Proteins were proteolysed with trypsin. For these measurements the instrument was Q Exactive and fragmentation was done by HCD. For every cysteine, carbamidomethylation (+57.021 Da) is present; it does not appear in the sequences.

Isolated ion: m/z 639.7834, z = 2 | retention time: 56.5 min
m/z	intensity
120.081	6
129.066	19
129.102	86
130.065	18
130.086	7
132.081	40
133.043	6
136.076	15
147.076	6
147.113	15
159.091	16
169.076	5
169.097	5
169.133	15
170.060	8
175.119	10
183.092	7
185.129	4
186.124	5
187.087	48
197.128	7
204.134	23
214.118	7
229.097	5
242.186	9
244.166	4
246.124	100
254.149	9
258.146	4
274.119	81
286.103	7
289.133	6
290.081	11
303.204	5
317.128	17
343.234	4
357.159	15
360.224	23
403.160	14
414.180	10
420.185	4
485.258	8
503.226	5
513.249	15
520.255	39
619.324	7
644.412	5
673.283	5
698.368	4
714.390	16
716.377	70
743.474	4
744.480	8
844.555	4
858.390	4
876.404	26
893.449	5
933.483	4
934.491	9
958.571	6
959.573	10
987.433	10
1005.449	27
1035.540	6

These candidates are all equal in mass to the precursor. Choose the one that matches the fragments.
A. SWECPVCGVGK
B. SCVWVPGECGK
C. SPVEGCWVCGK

A; SWECPVCGVGK. b and y ions matched: 12 for A, 2 for B and 2 for C.

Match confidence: 99%
Fragment matches: y_1 at 147.113; y_2 at 204.134; y_3 at 303.204; y_4 at 360.224; y_5 at 520.255; y_6 at 619.324; y_7 at 716.377; y_8 at 876.404; y_9 at 1005.449; y_9^2 at 503.226; b_2 at 274.119; b_3 at 403.160; y_1-H2O at 129.102; y_1-NH3 at 130.086; y_2-H2O at 186.124; y_9-H2O at 987.433; a_2 at 246.124; internal PV-CO at 169.133; internal PV at 197.128; internal GVG at 214.118; internal EC at 290.081; internal VCG at 317.128; internal CPV at 357.159; internal PVCG at 414.180; internal PVCGV at 513.249; imm. C(cam) at 133.043; imm. W at 159.091